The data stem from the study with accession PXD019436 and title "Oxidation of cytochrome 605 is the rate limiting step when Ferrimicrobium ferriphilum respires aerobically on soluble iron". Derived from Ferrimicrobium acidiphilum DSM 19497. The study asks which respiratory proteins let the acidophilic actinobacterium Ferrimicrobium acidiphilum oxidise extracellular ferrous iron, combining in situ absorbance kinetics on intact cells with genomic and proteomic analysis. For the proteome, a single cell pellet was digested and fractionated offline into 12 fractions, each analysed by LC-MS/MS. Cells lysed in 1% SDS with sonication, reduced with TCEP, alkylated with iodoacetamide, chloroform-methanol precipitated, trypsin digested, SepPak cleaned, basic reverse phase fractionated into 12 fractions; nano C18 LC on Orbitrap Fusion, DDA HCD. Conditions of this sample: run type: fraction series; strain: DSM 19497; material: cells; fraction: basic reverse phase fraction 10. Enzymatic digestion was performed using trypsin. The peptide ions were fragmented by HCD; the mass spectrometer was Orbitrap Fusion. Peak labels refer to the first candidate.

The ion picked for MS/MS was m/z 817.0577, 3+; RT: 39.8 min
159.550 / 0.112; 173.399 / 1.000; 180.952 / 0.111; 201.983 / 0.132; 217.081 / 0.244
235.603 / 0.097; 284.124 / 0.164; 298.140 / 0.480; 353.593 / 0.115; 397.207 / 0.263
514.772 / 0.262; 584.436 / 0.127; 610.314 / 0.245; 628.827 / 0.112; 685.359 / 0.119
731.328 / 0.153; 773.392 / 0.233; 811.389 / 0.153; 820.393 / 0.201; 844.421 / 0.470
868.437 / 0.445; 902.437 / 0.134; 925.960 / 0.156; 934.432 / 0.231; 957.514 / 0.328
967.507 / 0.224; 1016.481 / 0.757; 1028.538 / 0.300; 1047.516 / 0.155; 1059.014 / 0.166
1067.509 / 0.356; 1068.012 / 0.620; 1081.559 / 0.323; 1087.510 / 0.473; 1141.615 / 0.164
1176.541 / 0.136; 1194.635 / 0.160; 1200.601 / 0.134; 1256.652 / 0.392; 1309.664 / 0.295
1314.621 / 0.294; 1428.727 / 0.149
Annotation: y5 at 610.314, y6 +Y at 773.392, y7 +E at 902.437, y8 +N at 1016.481, y9 +A at 1087.510, y10 +L at 1200.601, y11 +N at 1314.621, y15++ at 925.960, y18++ +PAD at 1067.509, b2 +DT at 217.081, y14-H2O++ at 868.437, y18-NH3++ at 1059.014, b3-H2O at 298.140, precursor-NH3+++ at 811.389, int PAD at 284.124, y18++ isotope at 1068.012
Candidate: DTVPADPYYLNLANEYSYNVK
How sure: 0.99
Other contenders: none found
Chemical formula: C112H161N25O37
Bonds covered: 10 of 20
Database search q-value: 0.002
From protein: Heme-binding protein A (hbpA, A0A0D8FTQ9)
Residues: 326-346
Observed mass: 2448.151 Da
Termini: one end was not made by the enzyme